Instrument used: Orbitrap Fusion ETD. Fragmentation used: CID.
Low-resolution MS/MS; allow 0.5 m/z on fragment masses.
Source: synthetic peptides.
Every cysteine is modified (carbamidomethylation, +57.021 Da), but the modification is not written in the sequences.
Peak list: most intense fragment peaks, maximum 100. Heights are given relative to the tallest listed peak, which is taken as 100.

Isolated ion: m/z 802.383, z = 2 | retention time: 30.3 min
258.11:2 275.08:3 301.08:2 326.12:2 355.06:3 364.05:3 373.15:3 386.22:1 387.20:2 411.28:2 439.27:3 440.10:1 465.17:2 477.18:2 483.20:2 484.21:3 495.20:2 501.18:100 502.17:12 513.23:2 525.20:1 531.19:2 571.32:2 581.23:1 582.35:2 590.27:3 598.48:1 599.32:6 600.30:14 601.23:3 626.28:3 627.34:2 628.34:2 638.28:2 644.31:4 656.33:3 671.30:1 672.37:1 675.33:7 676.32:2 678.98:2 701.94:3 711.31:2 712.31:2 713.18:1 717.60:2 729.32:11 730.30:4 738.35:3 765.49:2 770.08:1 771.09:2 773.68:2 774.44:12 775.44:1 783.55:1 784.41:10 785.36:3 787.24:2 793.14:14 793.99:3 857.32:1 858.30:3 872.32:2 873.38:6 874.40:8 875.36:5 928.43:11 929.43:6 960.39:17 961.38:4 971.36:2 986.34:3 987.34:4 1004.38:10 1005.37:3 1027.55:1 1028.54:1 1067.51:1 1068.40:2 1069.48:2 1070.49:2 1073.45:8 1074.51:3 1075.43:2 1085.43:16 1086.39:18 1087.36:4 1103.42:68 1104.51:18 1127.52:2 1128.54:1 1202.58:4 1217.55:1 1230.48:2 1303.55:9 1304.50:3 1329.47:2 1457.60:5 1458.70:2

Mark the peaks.
275.08 = y2; 501.18 = y4; 600.30 = y5; 729.32 = y6; 960.39 = y8; 1073.45 = y9; 1202.58 = y10; 1303.55 = y11; 701.94 = y12^2+; 301.08 = b3; 644.31 = b6; 875.36 = b8; 1004.38 = b9; 1103.42 = b10; 1457.60 = b13; 258.11 = y2-NH3; 483.20 = y4-H2O; 484.21 = y4-NH3; 712.31 = y6-NH3; 513.23 = b5-H2O; 626.28 = b6-H2O; 787.24 = b7-NH3; 858.30 = b8-NH3; 986.34 = b9-H2O; 987.34 = b9-NH3; 1085.43 = b10-H2O; 1086.39 = b10-NH3; 793.14 = parent-H2O^2+; 502.17 = y4 M+1; 601.23 = y5 M+1; 730.30 = y6 M+1; 961.38 = y8 M+1; 1005.37 = b9 M+1; 1074.51 = y9 M+1; 1087.36 = b10-NH3 M+1; 1104.51 = b10 M+1; 1304.50 = y11 M+1; 1458.70 = b13 M+1

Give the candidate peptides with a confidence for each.
NSVTELCAEVPEQK
Certainty: almost certain, 99%

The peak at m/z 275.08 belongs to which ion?
The peak at m/z 275.08 belongs to y2, i.e. the last 2 residues (QK), charge 1+.

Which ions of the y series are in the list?
y2, y4, y5, y6, y8, y9, y10, y11 and y12.

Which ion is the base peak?
It is y4 at m/z 501.18: the last 4 residues (PEQK), charge 1+.

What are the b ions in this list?
b3, b6, b8, b9, b10 and b13.